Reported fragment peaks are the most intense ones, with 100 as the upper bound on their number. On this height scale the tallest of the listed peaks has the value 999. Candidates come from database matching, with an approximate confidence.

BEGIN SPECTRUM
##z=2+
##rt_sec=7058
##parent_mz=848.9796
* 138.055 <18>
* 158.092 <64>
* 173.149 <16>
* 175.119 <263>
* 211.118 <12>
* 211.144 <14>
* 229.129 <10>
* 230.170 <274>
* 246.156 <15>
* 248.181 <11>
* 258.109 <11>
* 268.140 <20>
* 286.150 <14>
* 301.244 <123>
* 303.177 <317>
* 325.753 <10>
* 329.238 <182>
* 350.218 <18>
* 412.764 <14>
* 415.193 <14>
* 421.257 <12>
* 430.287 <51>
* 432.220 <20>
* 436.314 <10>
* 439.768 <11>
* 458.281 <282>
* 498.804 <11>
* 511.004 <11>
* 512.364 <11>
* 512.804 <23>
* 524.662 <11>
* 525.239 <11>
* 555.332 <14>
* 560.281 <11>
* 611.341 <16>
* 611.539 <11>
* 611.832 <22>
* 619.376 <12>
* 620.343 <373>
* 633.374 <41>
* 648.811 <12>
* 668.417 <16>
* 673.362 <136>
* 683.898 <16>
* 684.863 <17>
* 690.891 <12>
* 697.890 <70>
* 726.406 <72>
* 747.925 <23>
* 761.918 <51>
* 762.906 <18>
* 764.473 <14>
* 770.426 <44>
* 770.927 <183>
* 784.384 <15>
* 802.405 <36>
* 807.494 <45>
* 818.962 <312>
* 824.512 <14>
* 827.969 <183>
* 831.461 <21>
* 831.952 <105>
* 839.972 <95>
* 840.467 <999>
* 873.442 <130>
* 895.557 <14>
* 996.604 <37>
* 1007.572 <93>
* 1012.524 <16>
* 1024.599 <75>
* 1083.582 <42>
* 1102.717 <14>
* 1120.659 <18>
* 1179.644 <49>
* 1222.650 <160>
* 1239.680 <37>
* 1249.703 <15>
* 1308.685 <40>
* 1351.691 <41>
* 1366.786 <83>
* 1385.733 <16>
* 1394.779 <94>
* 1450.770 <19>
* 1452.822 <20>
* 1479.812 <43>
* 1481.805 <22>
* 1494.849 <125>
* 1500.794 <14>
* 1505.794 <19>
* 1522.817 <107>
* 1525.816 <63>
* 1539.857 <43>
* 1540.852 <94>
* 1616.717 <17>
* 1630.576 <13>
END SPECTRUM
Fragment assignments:
ion	m/z
y1	175.119
y2	246.156
y3	303.177
y4	432.220
y5	560.281
y6	673.362
y7	802.405
y8	873.442
y11	1239.680
y11²⁺	620.343
y12²⁺	684.863
b1	329.238
b2	458.281
b3	555.332
b4	668.417
b5	824.512
b6	895.557
b7	1024.599
b7²⁺	512.804
b9²⁺	633.374
b10	1394.779
b10²⁺	697.890
b11²⁺	726.406
b12²⁺	761.918
y1-NH3	158.092
y2-NH3	229.129
y3-NH3	286.150
y4-NH3	415.193
y9-NH3	1012.524
y11-NH3	1222.650
y11-H2O²⁺	611.341
y11-NH3²⁺	611.832
y12-NH3	1351.691
b5-NH3	807.494
b6-NH3²⁺	439.768
b7-NH3	1007.572
b8-NH3	1120.659
a1	301.244
a2	430.287
a7	996.604
a10	1366.786
precursor-H2O²⁺	839.972
precursor-NH3²⁺	840.467
PL internal	211.144
QE internal	258.109
whole tag	230.170
Peptide: [+229.1629]-VEPLRAELQEGAR
How sure: 0.99
Runners-up: none in contention
Elemental formula: C70[13C]4H126N21[15N]O23 | Theoretical neutral mass: 1695.9471 Da | Precursor error: -1.4 ppm | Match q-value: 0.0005 | From protein: Apolipoprotein A-I (APOA1, P02647) | Location: 143-155 | Protein's organism: Homo sapiens | Order not shown by the fragments: none

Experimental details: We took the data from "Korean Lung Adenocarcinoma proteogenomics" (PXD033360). The biological source of the sample is Homo sapiens. Experimental condition: material: lung tissue; clinical group: never-smoker lung adenocarcinoma without EGFR or ALK alteration; extract: tryptic peptides, high-pH reversed-phase fraction, global proteome; fraction: 7. The digest was prepared with trypsin. How were the spectra acquired? On Q Exactive, using HCD.